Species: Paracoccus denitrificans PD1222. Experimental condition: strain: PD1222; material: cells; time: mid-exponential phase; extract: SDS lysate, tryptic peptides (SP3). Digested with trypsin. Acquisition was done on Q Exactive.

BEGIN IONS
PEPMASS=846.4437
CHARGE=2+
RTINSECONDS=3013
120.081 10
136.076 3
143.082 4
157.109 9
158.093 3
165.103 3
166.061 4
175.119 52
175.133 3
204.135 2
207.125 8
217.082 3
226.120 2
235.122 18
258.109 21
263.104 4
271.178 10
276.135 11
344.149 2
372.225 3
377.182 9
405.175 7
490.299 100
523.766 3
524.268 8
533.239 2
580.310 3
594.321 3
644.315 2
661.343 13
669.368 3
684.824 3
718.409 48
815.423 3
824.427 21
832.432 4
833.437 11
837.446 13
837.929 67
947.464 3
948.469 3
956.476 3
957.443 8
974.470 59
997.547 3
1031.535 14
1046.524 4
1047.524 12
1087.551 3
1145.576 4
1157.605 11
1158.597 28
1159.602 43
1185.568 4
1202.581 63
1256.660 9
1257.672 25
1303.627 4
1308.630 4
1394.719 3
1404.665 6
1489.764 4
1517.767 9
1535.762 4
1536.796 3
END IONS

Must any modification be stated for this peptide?
None to report.

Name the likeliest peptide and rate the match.
- RGAVYNPTDIDTTIR (confidence 0.99)

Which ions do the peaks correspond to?
- 136.076: immonium Y
- 157.109: y1-H2O
- 158.093: y1-NH3
- 175.119: y1
- 217.082: int(TD)
- 271.178: y2-NH3
- 372.225: y3-NH3
- 377.182: int(VYN)
- 490.299: y4
- 644.315: b6-NH3
- 661.343: b6
- 718.409: y6
- 815.423: y7-H2O
- 833.437: y7
- 837.929: precursor-NH3^2+
- 957.443: b9-NH3
- 974.470: b9
- 1031.535: y9
- 1087.551: b10
- 1145.576: y10
- 1202.581: b11
- 1303.627: b12
- 1308.630: y11
- 1404.665: b13
- 1489.764: a14
- 1517.767: b14
- 1535.762: y14
Further peaks fit a co-eluting peptide: AADFQPIDYPRPDGK/2 at m/z 845.41, with b2 143.082, y2 204.135, b3 258.109, b4 405.175, b5 533.239, y6 669.368, y7 832.432, y8 947.464